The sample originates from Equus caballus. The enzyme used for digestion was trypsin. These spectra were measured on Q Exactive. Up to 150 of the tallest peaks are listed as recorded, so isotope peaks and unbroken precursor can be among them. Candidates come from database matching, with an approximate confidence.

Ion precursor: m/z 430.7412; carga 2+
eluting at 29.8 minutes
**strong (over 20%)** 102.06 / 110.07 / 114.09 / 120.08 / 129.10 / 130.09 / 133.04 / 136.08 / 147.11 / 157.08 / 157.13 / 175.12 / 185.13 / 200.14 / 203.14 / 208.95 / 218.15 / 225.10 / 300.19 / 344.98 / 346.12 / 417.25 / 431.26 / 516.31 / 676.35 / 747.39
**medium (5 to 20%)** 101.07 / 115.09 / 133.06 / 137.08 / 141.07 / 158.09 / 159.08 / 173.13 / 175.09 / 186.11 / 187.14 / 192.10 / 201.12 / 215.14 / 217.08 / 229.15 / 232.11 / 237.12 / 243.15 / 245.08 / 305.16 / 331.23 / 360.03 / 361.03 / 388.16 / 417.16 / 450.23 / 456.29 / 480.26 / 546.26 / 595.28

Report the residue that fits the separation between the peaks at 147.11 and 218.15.
gap=71.04; residue=alanine (A); residue mass=71.04

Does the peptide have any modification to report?
No modifications to list.

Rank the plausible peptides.
IATDELAK
Reliability: 99%

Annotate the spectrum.
y(1) +K (147.11), y(2) +A (218.15), y(3) +L (331.23), y(6) +TDE (676.35), y(7) +A (747.39), b(2) +IA (185.13), y(1)-H2O (129.10), y(1)-NH3 (130.09), y(2)-H2O (200.14), y(2)-NH3 (201.12), a(2) (157.13), imm E (102.06)

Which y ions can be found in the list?
y1, y2, y3, y6 and y7.

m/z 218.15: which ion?
Peak at m/z 218.15, assigned y(2): the last 2 residues (AK), charge 1+.

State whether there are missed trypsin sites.
Zero missed sites.

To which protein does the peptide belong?
Complement factor H (CFH, F7E3H8), residues 753 to 760.